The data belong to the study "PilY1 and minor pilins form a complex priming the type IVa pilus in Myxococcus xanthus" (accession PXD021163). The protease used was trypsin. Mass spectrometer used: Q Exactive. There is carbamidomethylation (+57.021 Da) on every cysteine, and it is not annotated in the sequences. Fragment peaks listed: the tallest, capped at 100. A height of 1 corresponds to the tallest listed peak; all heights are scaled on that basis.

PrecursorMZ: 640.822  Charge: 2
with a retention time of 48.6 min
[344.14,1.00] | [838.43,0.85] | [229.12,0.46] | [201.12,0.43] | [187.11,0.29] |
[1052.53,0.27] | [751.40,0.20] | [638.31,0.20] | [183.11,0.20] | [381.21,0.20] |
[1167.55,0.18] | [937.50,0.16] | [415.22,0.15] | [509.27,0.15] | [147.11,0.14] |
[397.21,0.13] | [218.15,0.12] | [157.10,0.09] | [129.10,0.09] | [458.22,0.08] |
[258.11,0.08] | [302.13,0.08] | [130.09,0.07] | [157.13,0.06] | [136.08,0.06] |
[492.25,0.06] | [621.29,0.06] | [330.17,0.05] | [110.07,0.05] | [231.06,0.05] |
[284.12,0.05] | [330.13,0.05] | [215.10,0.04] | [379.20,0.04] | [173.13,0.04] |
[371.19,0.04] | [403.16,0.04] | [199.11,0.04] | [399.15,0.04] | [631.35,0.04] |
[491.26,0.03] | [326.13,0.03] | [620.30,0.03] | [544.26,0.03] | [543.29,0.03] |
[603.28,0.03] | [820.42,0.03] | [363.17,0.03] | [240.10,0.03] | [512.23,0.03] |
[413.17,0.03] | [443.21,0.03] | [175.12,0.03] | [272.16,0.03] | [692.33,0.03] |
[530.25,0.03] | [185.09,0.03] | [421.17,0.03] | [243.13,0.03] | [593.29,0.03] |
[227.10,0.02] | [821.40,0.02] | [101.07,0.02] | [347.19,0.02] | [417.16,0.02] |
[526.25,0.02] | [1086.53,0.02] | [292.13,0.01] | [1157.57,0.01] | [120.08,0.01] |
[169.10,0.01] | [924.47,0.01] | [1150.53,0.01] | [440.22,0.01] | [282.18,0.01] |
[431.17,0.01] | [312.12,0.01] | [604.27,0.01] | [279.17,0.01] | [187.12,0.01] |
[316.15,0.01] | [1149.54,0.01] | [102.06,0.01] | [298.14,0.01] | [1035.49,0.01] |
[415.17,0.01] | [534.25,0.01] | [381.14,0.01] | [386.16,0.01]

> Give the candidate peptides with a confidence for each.
LDDVSLEQYAK 0.99

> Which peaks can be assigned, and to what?
b3 (344.14); y7 (838.43); b2 (229.12); a2 (201.12); int VS (187.11); y9 (1052.53); y6 (751.40); y5 (638.31); y3 (381.21); y10 (1167.55); y8 (937.50); a4 (415.22); y4 (509.27); y1 (147.11); y2 (218.15); y1-H2O (129.10); int SLEQ (458.22); int EQ (258.11); int DVS (302.13); y1-NH3 (130.09); imm(Y) (136.08); y5-NH3 (621.29); int SLE (330.17); int DD (231.06); int DVS-H2O (284.12); int DDV (330.13); int DV (215.10); int LEQ (371.19); int EQY-H2O (403.16); y4-H2O (491.26); b3-H2O (326.13); y5-H2O (620.30); y7-H2O (820.42); int QYA (363.17); int EQ-H2O (240.10); b5-H2O (512.23); b4 (443.21); b5 (530.25); int EQY (421.17); int LE (243.13); y7-NH3 (821.40); imm(Q) (101.07); int DDVS (417.16); int QY (292.13); int VS-H2O (169.10); y10-NH3 (1150.53); a3 (316.15); y10-H2O (1149.54); imm(E) (102.06); y9-NH3 (1035.49); int LEQY (534.25)

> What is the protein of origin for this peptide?
DSBA-like thioredoxin domain protein (MXAN_3206, Q1D7G6), residues 44 to 54.

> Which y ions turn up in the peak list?
y1, y2, y3, y4, y5, y6, y7, y8, y9 and y10.

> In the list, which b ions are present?
b2, b3, b4 and b5.

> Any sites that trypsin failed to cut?
No missed cleavages.